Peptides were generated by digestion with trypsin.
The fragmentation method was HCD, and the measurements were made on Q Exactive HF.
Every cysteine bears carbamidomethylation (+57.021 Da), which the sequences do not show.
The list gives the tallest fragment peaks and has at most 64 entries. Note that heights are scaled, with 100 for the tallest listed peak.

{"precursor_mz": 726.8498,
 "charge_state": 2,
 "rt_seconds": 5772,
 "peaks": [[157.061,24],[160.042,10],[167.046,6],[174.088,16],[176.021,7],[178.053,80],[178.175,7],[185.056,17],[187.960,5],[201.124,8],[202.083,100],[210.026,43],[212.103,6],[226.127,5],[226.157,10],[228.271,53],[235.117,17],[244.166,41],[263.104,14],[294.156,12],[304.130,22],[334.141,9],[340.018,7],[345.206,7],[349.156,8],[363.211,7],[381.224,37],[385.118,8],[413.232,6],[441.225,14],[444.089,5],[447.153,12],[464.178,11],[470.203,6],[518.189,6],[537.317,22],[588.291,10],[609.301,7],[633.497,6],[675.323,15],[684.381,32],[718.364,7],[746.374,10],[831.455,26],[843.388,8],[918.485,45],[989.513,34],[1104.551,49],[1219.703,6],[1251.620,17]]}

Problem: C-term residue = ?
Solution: Lysine [K].

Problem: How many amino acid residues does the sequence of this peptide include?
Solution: Peptide length = 13 residues.

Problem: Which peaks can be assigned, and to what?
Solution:
ion	m/z
y2	244.17
y3	381.22
y5	537.32
y6	684.38
y7	831.46
y8	918.49
y9	989.51
y10	1104.55
y11	1251.62
b2	202.08
b3	349.16
b4	464.18
y2-18	226.16
b2-17	185.06
b4-17	447.15
b5-17	518.19
a2	174.09
int FD	263.10
int GVH	294.16
int FDA	334.14
int FGVH	441.23

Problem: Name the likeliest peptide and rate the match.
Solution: SNFDASFFGVHPK
Posterior probability: 99%

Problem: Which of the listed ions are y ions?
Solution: y2, y3, y5, y6, y7, y8, y9, y10 and y11.

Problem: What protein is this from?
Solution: Fatty acid synthase (LOC112456262, A0A6J1PYK4, Temnothorax curvispinosus), residues 84 to 96; the same sequence is also encoded elsewhere (other genes: 1).